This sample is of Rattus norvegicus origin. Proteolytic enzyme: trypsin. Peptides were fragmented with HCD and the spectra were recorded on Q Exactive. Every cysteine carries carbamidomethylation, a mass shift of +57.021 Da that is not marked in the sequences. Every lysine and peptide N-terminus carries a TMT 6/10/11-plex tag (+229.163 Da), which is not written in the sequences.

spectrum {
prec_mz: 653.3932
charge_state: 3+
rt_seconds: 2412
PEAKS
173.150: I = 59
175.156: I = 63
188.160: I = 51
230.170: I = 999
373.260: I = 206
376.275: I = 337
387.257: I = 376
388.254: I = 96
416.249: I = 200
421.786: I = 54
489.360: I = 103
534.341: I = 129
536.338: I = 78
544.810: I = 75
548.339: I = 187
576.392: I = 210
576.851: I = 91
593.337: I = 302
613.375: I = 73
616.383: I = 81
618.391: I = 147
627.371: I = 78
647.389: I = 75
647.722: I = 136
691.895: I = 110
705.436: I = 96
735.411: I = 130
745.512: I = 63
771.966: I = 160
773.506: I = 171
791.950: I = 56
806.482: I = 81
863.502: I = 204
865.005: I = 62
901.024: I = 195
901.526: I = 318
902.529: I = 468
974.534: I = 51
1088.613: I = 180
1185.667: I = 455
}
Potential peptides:
1. WKPPQGTESIK | firm, 99%
PTMs: only the fixed ones | Precursor error: -1.4 ppm | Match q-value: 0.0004 | From protein: Poly(U)-binding-splicing factor PUF60 (Puf60, Q9WV25) | Protein positions: 38-48 | Taxon: Rattus norvegicus | Measured neutral mass: 1957.158 Da
Peak labels: cleaved tag (230.170) | y1 (376.275) | b2^2 (387.257) | a1 (388.254) | b1 (416.249) | y2 (489.360) | y8^2 (544.810) | b5^2 (548.339) | y3 (576.392) | b6^2 (576.851) | y9^2 (593.337) | b7^2 (627.371) | p-H2O^3 (647.389) | p-NH3^3 (647.722) | b8^2 (691.895) | y4 (705.436) | b9^2 (735.411) | a2 (745.512) | y10^2 (771.966) | b2 (773.506) | b10^2 (791.950) | y5 (806.482) | y6 (863.502) | y7-NH3 (974.534) | y8 (1088.613) | y9 (1185.667)